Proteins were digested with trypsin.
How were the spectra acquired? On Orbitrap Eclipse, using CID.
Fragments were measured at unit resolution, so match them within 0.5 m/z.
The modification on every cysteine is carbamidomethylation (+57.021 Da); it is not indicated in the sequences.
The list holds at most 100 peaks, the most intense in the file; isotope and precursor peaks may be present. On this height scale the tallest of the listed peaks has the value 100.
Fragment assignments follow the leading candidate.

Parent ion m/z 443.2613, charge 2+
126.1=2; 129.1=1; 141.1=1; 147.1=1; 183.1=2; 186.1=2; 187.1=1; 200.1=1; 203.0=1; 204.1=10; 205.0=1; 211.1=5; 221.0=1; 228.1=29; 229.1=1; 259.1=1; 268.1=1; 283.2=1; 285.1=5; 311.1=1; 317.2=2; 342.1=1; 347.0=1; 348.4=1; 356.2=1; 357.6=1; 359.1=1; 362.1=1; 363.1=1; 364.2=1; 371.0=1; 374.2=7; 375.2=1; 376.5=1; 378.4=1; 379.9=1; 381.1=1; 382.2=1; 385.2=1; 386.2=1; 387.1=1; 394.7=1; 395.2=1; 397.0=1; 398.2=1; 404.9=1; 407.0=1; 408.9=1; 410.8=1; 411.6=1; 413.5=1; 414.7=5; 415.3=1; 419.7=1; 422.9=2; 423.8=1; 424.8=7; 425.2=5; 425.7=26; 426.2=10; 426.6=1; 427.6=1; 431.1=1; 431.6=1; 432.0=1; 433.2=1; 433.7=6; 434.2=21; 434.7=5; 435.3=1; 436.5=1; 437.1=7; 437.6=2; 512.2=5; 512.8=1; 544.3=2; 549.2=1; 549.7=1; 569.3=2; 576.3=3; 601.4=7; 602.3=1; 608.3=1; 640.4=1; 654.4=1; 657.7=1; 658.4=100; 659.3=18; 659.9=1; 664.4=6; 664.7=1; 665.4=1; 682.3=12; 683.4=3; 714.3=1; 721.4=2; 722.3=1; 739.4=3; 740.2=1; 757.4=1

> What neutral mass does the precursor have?
884.508 Da, from (m/z − 1.00728) × 2.

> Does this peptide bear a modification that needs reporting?
No modifications to list.

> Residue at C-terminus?
Lysine, i.e. K.

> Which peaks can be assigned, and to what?
204.1 [y2], 658.4 [y7], 228.1 [b2], 682.3 [b7], 512.2 [y6-H2O], 211.1 [b2-NH3], 664.4 [b7-H2O], 721.4 [b8-H2O], 425.2 [a4], 434.2 [parent-H2O^2+], 659.3 [y7 M+1], 683.4 [b7 M+1], 722.3 [b8-H2O M+1]

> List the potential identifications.
QVKPAASGK, 95%

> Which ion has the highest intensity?
The signal at m/z 658.4 corresponds to y7, namely the last 7 residues (KPAASGK), charge 1+.